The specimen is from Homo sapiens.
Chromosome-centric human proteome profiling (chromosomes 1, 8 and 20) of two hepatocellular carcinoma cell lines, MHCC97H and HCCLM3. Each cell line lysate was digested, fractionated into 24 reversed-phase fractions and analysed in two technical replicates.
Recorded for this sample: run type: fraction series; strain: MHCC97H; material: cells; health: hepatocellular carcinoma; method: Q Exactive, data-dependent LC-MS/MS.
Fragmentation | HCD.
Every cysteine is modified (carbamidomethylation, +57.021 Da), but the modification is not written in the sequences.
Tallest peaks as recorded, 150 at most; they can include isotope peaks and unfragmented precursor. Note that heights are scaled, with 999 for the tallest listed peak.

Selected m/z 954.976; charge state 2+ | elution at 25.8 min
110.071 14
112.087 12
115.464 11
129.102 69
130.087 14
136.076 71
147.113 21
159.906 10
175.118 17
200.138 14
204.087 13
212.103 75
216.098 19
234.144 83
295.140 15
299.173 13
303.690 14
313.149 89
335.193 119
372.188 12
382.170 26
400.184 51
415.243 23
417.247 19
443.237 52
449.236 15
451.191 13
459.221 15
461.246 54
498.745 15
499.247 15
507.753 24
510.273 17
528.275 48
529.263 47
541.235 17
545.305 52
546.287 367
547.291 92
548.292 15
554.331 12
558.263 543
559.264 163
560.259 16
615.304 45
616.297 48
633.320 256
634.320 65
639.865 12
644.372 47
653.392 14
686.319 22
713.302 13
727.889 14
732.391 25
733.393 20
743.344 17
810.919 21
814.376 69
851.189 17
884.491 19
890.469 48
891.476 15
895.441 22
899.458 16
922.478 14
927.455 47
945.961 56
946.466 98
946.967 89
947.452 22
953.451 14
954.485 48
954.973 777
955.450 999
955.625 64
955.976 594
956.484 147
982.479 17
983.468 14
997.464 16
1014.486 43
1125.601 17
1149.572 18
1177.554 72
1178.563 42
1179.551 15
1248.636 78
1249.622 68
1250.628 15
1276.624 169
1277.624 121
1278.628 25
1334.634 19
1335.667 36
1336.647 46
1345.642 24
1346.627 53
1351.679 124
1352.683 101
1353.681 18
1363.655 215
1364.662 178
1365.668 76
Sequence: RSQAN[Deamidated]GAGALSYVSPNTSK
ID confidence: almost certain
Alternative assignments: nothing close
Calculated mass: 1907.9337 Da; Intensity explained: 66%; Bond coverage: 14 of 18; Protein match: Poly(A)-specific ribonuclease PARN (PARN, O95453); Species: Homo sapiens
Ion assignments:
- 147.113: y1
- 234.144: y2
- 335.193: y3
- 449.236: y4
- 546.287: y5
- 633.320: y6
- 732.391: y7
- 895.441: y8
- 982.479: y9
- 1351.679: y14
- 443.237: b4
- 558.263: b5
- 686.319: b7
- 743.344: b8
- 814.376: b9
- 927.455: b10
- 1014.486: b11
- 507.753: b11++
- 1177.554: b12
- 1276.624: b13
- 1363.655: b14
- 129.102: y1-H2O
- 130.087: y1-NH3
- 528.275: y5-H2O
- 529.263: y5-NH3
- 615.304: y6-H2O
- 616.297: y6-NH3
- 1149.572: y11-NH3
- 1334.634: y14-NH3
- 541.235: b5-NH3
- 997.464: b11-NH3
- 498.745: b11-H2O++
- 1345.642: b14-H2O
- 1346.627: b14-NH3
- 415.243: a4
- 1248.636: a13
- 1335.667: a14
- 945.961: precursor-H2O++
- 946.466: precursor-NH3++
- 954.973: precursor++
- 212.103: internal-PN
- 216.098: internal-SQ
- 295.140: internal-PNT-H2O
- 313.149: internal-PNT
- 400.184: internal-SPNT
- 112.087: R-NH3 immonium
- 136.076: Y immonium
- 499.247: b11-H2O++ iso1
- 547.291: y5 iso1
- 548.292: y5 iso2
- 559.264: b5 iso1
- 634.320: y6 iso1
- 733.393: y7 iso1
- 946.967: precursor-NH3++ iso1
- 1178.563: b12 iso1
- 1277.624: b13 iso1
- 1278.628: b13 iso2
- 1352.683: y14 iso1
- 1353.681: y14 iso2
- 1364.662: b14 iso1
- 1365.668: b14 iso2